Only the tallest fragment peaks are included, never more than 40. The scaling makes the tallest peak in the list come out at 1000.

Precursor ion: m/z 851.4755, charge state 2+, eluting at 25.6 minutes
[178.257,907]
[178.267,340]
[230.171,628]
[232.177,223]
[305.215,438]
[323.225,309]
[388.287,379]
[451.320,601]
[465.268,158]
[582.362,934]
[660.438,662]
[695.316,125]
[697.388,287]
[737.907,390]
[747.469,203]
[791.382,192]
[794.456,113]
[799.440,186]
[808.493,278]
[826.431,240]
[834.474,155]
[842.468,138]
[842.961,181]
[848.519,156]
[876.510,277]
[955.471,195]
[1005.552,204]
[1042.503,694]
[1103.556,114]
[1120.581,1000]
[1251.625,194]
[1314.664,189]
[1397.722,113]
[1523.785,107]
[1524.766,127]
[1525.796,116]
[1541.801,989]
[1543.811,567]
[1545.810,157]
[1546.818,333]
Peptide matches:
1) NLK(tmtpro)SEEDMK(tmtpro)	very strong
Molecular formula: C60[13C]14H126N14[15N]4O24S
Matched intensity: 52%
Bonds covered: 8 of 8
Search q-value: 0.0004
Protein match: Myoglobin (Mb, P04247)
Taxon: Mus musculus
Precursor neutral mass: 1700.936 Da
Peak identities:
[178.257,907] [n/a]
[178.267,340] [n/a]
[230.171,628] [n/a]
[232.177,223] [n/a]
[305.215,438] [whole tag]
[323.225,309] [n/a]
[388.287,379] [n/a]
[451.320,601] [y(1)]
[465.268,158] [n/a]
[582.362,934] [y(2)]
[660.438,662] [b(3)]
[695.316,125] [n/a]
[697.388,287] [y(3)]
[737.907,390] [y(7)++]
[747.469,203] [b(4)]
[791.382,192] [n/a]
[794.456,113] [y(8)++]
[799.440,186] [n/a]
[808.493,278] [n/a]
[826.431,240] [y(4)]
[834.474,155] [n/a]
[842.468,138] [p-H2O++]
[842.961,181] [p-NH3++]
[848.519,156] [a(5)]
[876.510,277] [b(5)]
[955.471,195] [y(5)]
[1005.552,204] [b(6)]
[1042.503,694] [y(6)]
[1103.556,114] [b(7)-NH3]
[1120.581,1000] [b(7)]
[1251.625,194] [b(8)]
[1314.664,189] [n/a]
[1397.722,113] [n/a]
[1523.785,107] [n/a]
[1524.766,127] [n/a]
[1525.796,116] [n/a]
[1541.801,989] [n/a]
[1543.811,567] [n/a]
[1545.810,157] [n/a]
[1546.818,333] [n/a]

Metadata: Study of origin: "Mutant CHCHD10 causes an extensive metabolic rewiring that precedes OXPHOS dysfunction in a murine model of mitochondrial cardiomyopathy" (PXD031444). The sample originates from Mus musculus. Conditions of this sample: material: heart. Digested with trypsin. Data were collected with HCD fragmentation on Orbitrap Fusion Lumos.